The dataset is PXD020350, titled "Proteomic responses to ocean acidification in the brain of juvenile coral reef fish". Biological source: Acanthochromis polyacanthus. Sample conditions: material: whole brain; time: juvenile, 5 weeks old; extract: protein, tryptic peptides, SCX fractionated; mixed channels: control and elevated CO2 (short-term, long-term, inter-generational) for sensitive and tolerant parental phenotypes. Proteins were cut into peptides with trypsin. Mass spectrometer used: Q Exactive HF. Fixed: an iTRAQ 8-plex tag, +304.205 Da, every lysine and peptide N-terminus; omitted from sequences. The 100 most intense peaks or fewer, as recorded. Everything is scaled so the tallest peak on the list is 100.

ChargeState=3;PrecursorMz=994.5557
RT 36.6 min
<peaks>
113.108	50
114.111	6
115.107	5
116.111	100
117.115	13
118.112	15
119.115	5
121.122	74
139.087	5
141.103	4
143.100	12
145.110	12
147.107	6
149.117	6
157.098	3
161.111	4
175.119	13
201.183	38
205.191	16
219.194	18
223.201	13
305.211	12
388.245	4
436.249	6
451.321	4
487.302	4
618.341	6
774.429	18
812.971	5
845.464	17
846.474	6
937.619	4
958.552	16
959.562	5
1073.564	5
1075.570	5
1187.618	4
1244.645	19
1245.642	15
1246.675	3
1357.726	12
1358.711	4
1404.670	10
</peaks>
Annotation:
reporter ion: 116.111
reporter ion: 121.122
reporter ion: 113.108
y12: 1244.645
y7: 774.429
y8: 845.464
y9: 958.552
reporter ion: 118.112
y12 isotope: 1245.642
y1: 175.119
reporter ion: 117.115
tag ion: 305.211
y13: 1357.726
reporter ion: 114.111
y5: 618.341
y8 isotope: 846.474
reporter ion: 119.115
reporter ion: 115.107
y10: 1073.564
b9 2+: 812.971
y9 isotope: 959.562
y4: 487.302
b3: 937.619
y11: 1187.618
Suggested sequence: TKVIESTQELGNDLAGVMALQR
Estimated confidence: confident
Elemental formula: C114[13C]14H221N35[15N]2O41S
Calculated mass: 2980.6477 Da
Explained intensity: 71%
Protein match: Spectrin beta chain (A0A3Q1EEU2)
Location: 895-916
Species: Acanthochromis polyacanthus
Neutral mass: 2980.645 Da